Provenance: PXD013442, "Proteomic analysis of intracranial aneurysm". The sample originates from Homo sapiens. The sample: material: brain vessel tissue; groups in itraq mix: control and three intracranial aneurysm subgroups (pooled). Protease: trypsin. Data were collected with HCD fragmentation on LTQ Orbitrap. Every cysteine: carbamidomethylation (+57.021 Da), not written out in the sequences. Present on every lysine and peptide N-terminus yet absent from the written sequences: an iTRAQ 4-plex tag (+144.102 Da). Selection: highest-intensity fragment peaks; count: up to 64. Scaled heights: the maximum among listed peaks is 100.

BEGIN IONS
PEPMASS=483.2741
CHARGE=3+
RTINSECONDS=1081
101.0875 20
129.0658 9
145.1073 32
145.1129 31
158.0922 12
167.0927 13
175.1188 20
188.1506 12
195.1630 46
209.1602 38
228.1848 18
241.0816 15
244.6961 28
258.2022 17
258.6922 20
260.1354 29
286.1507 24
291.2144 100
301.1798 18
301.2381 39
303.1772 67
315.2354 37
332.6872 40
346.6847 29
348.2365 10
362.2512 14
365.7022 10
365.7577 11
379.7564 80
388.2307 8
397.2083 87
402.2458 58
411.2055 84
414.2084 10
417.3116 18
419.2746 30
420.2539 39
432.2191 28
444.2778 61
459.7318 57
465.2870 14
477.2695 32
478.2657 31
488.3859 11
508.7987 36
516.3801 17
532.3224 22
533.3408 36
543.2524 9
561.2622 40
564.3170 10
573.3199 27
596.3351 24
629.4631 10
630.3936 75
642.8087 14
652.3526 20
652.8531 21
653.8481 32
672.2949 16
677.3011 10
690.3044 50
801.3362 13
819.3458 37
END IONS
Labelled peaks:
175.12,y1
303.18,y2
432.22,y3
561.26,y4
690.30,y5
819.35,y6
417.31,b1
209.16,b1^2+
516.38,b2
258.69,b2^2+
629.46,b3
315.24,b3^2+
379.76,b4^2+
444.28,b5^2+
508.80,b6^2+
573.32,b7^2+
158.09,y1-NH3
286.15,y2-NH3
414.21,y3-H2O
543.25,y4-H2O
672.29,y5-H2O
801.34,y6-H2O
564.32,b7-H2O^2+
488.39,a2
477.27,p-H2O^3+
Leading candidate: KVLEEEEQR
Chance of being right: 0.99
PTMs: only the fixed ones | Chemical formula: C56[13C]6H106N16[15N]2O21 | Monoisotopic mass: 1446.7922 Da | Mass error: +5.7 ppm | Backbone bonds with an ion: 8 of 8 | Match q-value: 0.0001 | From protein: Caldesmon (CALD1, Q05682) | Protein's organism: Homo sapiens | Measured neutral mass: 1446.800 Da | Order not fixed by the main ion series: none